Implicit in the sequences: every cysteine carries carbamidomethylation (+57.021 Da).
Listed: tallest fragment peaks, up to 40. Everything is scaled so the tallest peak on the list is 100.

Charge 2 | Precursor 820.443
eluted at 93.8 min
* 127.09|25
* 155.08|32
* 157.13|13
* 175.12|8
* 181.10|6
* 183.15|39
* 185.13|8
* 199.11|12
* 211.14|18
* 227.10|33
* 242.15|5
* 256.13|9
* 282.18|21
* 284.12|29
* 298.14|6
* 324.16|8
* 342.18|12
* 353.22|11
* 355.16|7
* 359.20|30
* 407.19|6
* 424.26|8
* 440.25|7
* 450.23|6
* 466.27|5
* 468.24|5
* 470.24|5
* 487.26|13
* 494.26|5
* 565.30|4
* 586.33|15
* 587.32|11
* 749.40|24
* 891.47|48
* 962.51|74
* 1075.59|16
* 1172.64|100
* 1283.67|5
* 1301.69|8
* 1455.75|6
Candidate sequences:
1. ALGPEPIAAAYVQPSR (prob. 99%)
Share of listed intensity explained: 93% | Species: Proteus mirabilis | Measured neutral mass: 1638.871 Da | Residues whose order the peaks leave open: A1-L2, P14-S15
Ion assignments: GP-CO internal at 127.09 | GP internal at 155.08 | a(2) at 157.13 | y(1) at 175.12 | PI-CO internal at 183.15 | b(2) at 185.13 | PE-CO internal at 199.11 | PI internal at 211.14 | PE internal at 227.10 | b(3) at 242.15 | PIA internal at 282.18 | GPE internal at 284.12 | PEP internal at 324.16 | y(3)-NH3 at 342.18 | PIAA internal at 353.22 | y(3) at 359.20 | PIAAA internal at 424.26 | a(5) at 440.25 | b(5)-H2O at 450.23 | b(5) at 468.24 | y(4)-NH3 at 470.24 | y(4) at 487.26 | b(6) at 565.30 | y(5) at 586.33 | PIAAAY internal at 587.32 | y(6) at 749.40 | y(8) at 891.47 | y(9) at 962.51 | y(10) at 1075.59 | y(11) at 1172.64 | y(12)-H2O at 1283.67 | y(12) at 1301.69

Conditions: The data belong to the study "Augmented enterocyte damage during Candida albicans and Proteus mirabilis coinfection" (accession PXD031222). Species in the dataset: Candida albicans and Proteus mirabilis HI4320. Conditions of this sample: strain: HI4320; medium: KBM cell culture medium; treatment: none (unconditioned medium); time: 5 h. The peptides result from digestion with trypsin. The data come from Q Exactive HF.